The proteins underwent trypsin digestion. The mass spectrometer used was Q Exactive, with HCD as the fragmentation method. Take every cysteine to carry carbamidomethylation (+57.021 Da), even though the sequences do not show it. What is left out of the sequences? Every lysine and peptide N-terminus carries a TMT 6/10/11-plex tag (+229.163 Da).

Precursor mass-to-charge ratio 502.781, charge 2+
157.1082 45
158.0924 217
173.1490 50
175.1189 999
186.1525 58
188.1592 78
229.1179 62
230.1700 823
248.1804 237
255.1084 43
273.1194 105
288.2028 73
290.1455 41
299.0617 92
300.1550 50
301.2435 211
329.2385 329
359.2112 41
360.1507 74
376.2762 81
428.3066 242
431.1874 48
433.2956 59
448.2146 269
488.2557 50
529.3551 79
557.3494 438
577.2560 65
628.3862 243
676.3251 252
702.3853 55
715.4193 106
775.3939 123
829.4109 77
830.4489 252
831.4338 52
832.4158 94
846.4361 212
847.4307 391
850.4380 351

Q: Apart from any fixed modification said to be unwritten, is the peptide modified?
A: None to report.

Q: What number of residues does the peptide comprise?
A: 7 residues in total.

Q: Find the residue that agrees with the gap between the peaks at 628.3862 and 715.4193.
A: Peak-to-peak difference 87.0331; matches serine (S), residue mass 87.0320.

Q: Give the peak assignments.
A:
- y1 +R, 175.12
- y2 +D, 290.15
- y4 +AS, 448.21
- y5 +E, 577.26
- y6 +V, 676.33
- b1 +V, 329.24
- b2 +V, 428.31
- b3 +E, 557.35
- b4 +A, 628.39
- b5 +S, 715.42
- b6 +D, 830.45
- y1-H2O, 157.11
- y1-NH3, 158.09
- y2-NH3, 273.12
- y3-NH3, 360.15
- y4-NH3, 431.19
- a1, 301.24
- a3, 529.36
- VE internal, 229.12
- VEA internal, 300.16
- whole tag, 230.17

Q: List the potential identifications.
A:
* VVEASDR (confidence 99%)